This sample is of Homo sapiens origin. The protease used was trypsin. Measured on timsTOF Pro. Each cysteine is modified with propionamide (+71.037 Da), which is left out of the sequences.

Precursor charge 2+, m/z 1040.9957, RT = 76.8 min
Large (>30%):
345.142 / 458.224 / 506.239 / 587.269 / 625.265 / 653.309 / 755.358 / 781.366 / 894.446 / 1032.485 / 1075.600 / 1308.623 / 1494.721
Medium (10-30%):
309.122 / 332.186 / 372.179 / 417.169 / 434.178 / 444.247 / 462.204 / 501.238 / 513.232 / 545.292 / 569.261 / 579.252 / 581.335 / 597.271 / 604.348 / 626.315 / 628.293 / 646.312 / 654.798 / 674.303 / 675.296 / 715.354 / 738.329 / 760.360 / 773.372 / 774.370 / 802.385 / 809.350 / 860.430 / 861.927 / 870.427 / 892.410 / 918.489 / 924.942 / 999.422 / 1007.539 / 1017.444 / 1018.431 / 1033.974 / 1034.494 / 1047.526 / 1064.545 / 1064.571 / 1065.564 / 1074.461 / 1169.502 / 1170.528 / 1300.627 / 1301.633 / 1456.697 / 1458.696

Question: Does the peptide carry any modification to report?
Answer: The answer is no.

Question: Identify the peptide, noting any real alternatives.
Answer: {"SQELESVDEGLLQFCANK": 0.99}

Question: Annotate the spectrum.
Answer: 345.142 = b3, 372.179 = internal ELE, 458.224 = b4, 506.239 = y4, 569.261 = b5-H2O, 587.269 = b5, 646.312 = y11-NH3++, 653.309 = y5, 674.303 = b6, 755.358 = b7-H2O, 773.372 = b7, 781.366 = y6, 860.430 = y15-NH3++, 894.446 = y7, 924.942 = y16-NH3++, 999.422 = b9-H2O, 1007.539 = y8, 1017.444 = b9, 1032.485 = parent-NH3++, 1047.526 = y9-NH3, 1064.545 = y9, 1074.461 = b10, 1170.528 = b11-NH3, 1300.627 = b12, 1301.633 = b12 M+1, 1308.623 = y11, 1494.721 = y13

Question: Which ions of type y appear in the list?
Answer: y4, y5, y6, y7, y8, y9, y11 and y13.